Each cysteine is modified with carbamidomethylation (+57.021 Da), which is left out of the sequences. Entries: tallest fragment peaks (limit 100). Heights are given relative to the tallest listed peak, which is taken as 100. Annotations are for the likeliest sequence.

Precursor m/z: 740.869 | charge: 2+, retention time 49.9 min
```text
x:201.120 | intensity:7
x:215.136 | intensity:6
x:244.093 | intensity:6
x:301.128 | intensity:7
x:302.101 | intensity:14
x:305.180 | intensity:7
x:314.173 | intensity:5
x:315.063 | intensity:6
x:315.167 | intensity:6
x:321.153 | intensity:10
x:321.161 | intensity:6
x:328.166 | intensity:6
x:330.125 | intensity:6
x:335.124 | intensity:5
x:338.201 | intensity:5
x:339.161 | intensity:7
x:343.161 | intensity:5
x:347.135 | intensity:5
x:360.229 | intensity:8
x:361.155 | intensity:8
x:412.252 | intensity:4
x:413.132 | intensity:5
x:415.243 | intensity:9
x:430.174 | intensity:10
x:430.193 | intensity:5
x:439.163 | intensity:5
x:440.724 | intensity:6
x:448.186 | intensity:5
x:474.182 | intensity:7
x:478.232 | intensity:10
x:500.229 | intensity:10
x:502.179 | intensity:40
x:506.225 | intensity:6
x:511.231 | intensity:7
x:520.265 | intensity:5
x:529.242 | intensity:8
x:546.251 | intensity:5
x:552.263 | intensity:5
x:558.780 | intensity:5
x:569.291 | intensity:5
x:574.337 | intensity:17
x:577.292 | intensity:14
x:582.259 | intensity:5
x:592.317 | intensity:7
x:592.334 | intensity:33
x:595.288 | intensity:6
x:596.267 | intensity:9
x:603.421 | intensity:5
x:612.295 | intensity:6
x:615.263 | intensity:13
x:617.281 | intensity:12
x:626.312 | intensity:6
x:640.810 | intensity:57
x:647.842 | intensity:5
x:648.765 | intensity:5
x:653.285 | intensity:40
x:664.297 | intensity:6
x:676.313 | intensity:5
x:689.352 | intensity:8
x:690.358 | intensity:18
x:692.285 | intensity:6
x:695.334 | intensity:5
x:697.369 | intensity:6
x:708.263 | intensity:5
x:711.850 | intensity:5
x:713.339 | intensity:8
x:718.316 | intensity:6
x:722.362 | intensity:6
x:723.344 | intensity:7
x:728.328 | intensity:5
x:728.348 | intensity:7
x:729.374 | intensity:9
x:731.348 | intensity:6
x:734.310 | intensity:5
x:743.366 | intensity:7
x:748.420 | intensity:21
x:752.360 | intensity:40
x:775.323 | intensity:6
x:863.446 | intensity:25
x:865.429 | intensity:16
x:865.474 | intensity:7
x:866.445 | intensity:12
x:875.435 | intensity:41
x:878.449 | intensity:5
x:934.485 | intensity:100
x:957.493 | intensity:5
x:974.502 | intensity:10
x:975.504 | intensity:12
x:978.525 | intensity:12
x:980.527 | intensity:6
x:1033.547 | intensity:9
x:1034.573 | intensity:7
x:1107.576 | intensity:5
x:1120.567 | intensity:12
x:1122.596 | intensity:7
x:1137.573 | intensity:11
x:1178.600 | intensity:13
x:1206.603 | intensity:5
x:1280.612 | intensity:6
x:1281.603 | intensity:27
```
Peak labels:
mz,ion
305.180,y3
592.334,y6
748.420,y8
863.446,y9
934.485,y10
1033.547,y11
1120.567,y12
1280.612,y13
640.810,y13++
690.358,y14++
201.120,b2
361.155,b3
448.186,b4
430.174,b4-H2O
529.242,b5-H2O
244.093,internal ADG
343.161,internal VADG
347.135,internal VCS
Possible identities:
#1 TVCSVADGVSSLASK (confidence 0.99)
Mods: only the fixed ones | Formula: C60H105N17O24S | Cleavages seen: 9 of 14 | Observed mass: 1479.723 Da | Order not fixed by the main ion series: G8-V9, S10-L12, A13-K15
Probable co-eluting peptide: DADAEIIVGGNYDK [z=2] - b5 502.179, y5 596.267, b6 615.263, y6 653.285, b7 728.348, y7 752.360, y9 978.525, y11 1178.600

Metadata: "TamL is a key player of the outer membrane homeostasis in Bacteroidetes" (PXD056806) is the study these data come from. Biological source: Flavobacterium johnsoniae. Experimental condition: medium: CYE medium. The peptides result from digestion with trypsin. For these measurements the instrument was timsTOF Pro.